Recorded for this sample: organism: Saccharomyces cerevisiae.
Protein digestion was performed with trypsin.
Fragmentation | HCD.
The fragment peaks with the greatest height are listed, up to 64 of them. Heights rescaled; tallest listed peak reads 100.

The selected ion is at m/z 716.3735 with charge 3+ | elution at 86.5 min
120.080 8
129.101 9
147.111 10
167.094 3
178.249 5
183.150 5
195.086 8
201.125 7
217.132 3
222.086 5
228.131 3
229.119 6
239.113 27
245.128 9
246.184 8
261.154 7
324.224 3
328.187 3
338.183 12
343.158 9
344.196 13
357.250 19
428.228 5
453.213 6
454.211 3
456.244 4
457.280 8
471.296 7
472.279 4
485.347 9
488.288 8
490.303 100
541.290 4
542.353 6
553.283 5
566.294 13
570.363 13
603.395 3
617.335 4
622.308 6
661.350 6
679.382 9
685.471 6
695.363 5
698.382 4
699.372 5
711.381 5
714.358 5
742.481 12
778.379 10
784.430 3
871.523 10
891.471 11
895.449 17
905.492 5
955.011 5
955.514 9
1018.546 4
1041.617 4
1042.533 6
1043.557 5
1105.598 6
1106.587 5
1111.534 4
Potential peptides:
- THVDILTDFSM(ox)EGTVKPLK | 99%
Theoretical neutral mass: 2146.0980 Da | Cleavages seen: 14 of 18 | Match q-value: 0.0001 | Observed mass: 2146.099 Da | Order taken from the database: T1-H2, T7-D8, T14-V15, P17-L18
Labelled peaks: Imm-F (120.080), y1-H2O (129.101), y1 (147.111), b2 (239.113), int VDI (328.187), b3 (338.183), y3 (357.250), b4 (453.213), y4 (485.347), b5 (566.294), b6 (679.382), y6 (685.471), y7 (742.481), y8 (871.523), b8 (895.449), y17++ (955.011), y17++ iso1 (955.514), y9 (1018.546), b9 (1042.533), y10 (1105.598), b10-H2O (1111.534)